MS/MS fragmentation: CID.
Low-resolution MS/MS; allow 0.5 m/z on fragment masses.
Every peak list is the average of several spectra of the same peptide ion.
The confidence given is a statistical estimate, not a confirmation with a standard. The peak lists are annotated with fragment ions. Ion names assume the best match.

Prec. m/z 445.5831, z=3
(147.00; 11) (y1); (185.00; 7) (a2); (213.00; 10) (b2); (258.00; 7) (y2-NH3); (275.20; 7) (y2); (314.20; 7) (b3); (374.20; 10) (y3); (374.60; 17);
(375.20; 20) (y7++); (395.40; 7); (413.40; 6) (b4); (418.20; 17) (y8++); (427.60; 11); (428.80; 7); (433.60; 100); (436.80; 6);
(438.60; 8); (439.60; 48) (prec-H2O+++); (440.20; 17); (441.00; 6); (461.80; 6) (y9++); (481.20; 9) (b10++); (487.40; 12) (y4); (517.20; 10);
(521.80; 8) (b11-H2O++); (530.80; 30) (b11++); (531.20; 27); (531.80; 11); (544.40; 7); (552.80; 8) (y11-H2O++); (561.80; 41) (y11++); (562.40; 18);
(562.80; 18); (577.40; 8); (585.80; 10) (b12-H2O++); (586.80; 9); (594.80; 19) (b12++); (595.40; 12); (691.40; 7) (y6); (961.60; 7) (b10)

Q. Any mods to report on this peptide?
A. Yes. Modification(s): oxidation on M9.

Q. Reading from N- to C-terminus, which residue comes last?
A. K, that is, lysine.

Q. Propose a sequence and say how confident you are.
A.
1. VITVSSGGM(ox)LVQK 99%

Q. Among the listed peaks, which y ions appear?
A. y1, y2, y3, y4, y6, y7, y8, y9 and y11.